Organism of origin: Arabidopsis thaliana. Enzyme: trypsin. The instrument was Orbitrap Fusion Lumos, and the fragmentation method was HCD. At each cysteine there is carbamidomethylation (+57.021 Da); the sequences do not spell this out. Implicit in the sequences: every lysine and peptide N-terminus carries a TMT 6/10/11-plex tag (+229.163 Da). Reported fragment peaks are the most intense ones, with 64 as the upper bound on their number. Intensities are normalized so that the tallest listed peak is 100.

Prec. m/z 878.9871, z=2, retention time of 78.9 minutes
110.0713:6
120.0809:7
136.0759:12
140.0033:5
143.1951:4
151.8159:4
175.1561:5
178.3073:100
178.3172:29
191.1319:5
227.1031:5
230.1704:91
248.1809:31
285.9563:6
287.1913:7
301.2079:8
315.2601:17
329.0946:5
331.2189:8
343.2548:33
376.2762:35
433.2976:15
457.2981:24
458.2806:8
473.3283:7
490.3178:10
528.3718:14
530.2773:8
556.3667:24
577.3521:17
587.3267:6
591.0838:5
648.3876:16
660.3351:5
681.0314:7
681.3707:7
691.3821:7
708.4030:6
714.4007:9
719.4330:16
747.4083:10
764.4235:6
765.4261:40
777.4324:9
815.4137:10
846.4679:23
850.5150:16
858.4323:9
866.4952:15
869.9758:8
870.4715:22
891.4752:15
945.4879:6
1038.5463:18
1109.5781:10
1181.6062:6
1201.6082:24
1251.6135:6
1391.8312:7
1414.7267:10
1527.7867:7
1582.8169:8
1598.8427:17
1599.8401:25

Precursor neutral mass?
1755.960 Da, obtained as 2 × (m/z − 1.00728).

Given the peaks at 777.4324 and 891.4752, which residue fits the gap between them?
Measured gap 114.0428 versus residue mass 114.0429: a match to asparagine (N).

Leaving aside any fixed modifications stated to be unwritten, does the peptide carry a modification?
No, none to report.

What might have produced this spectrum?
INVYFNEASGGK
Certainty: secure, 99%

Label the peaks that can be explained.
- y1, 376.2762
- y2, 433.2976
- y3, 490.3178
- y4, 577.3521
- y5, 648.3876
- y6, 777.4324
- y7, 891.4752
- y8, 1038.5463
- y9, 1201.6082
- y11, 1414.7267
- b1, 343.2548
- b2, 457.2981
- b3, 556.3667
- b4, 719.4330
- b5, 866.4952
- b7, 1109.5781
- a1, 315.2601
- a3, 528.3718
- prec-H2O^2+, 869.9758
- prec-NH3^2+, 870.4715
- immonium F, 120.0809
- immonium Y, 136.0759
- tag ion, 230.1704

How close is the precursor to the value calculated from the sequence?
Against the calculated m/z of 878.9853, the error is +2.0 ppm.